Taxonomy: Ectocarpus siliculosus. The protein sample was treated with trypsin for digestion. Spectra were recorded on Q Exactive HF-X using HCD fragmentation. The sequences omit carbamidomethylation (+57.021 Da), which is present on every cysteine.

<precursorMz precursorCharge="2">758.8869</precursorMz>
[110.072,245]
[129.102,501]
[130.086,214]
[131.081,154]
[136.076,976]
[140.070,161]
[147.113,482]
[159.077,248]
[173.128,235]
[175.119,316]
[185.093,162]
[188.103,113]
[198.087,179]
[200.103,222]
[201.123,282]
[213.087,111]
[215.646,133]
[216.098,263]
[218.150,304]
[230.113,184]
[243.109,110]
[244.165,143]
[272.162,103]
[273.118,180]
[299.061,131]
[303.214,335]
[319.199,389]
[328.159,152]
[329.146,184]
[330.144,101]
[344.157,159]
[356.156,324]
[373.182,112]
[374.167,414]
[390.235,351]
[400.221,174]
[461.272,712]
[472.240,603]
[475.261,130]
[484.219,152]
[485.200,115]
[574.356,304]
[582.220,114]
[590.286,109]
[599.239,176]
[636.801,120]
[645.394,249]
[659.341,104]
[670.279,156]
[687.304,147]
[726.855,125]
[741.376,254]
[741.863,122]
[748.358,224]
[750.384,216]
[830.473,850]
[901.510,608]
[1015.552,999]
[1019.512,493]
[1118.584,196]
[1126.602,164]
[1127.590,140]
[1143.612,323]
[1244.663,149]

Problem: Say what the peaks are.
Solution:
- 147.113: y_1
- 218.150: y_2
- 319.199: y_3
- 390.235: y_4
- 461.272: y_5
- 574.356: y_6
- 645.394: y_7
- 830.473: y_9
- 901.510: y_10
- 1015.552: y_11
- 1143.612: y_12
- 1244.663: y_13
- 159.077: b_2
- 273.118: b_3
- 374.167: b_4
- 687.304: b_7
- 129.102: y_1-H2O
- 130.086: y_1-NH3
- 201.123: y_2-NH3
- 356.156: b_4-H2O
- 484.219: b_5-H2O
- 485.200: b_5-NH3
- 599.239: b_6-NH3
- 670.279: b_7-NH3
- 131.081: a_2
- 188.103: int. NT-CO
- 198.087: int. NT-H2O
- 216.098: int. NT
- 230.113: int. TQ
- 243.109: int. QN
- 328.159: int. AANA
- 344.157: int. NTQ

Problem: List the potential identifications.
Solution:
1. ASNTQNAANAIAATAK: 0.99

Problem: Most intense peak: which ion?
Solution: At m/z 1015.552 the ion is y_11, which denotes the last 11 residues (NAANAIAATAK), charge 1+.

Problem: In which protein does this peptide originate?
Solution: Sarcosine-dimethylglycine methyltransferase (Esi_0022_0125, D8LII1), residues 311 to 326.

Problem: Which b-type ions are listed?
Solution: b2, b3, b4 and b7.

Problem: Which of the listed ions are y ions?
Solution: y1, y2, y3, y4, y5, y6, y7, y9, y10, y11, y12 and y13.